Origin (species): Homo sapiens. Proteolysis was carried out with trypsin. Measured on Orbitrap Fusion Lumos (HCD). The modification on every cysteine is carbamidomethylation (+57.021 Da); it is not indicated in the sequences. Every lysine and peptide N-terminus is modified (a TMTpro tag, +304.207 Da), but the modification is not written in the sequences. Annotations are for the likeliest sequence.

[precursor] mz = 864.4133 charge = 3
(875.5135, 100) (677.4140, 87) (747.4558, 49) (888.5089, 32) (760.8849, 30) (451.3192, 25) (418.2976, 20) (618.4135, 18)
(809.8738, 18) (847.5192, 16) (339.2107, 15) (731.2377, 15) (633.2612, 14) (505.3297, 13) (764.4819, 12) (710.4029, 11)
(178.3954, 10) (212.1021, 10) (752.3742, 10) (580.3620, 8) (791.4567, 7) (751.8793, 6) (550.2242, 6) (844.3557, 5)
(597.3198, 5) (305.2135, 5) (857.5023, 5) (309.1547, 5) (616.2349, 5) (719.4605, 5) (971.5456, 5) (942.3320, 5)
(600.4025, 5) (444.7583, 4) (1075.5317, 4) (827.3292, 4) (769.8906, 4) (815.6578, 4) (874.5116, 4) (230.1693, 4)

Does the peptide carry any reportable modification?
Yes - phosphorylation on S10 and phosphorylation on T12.

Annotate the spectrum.
212.1021 -> int(PN); 305.2135 -> tag ion; 309.1547 -> int(PPN); 339.2107 -> y3++; 418.2976 -> b1; 444.7583 -> y5++; 451.3192 -> y1; 505.3297 -> b2; 580.3620 -> y2; 600.4025 -> b3-H2O; 618.4135 -> b3; 677.4140 -> y3; 719.4605 -> a4; 747.4558 -> b4; 791.4567 -> y4; 809.8738 -> y12-H3PO4++; 847.5192 -> a5; 857.5023 -> b5-H2O; 875.5135 -> b5; 888.5089 -> y5; 971.5456 -> y6-H3PO4

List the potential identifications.
ISLEQPPNGS[+79.9663]DT[+79.9663]PNPEK (0.99)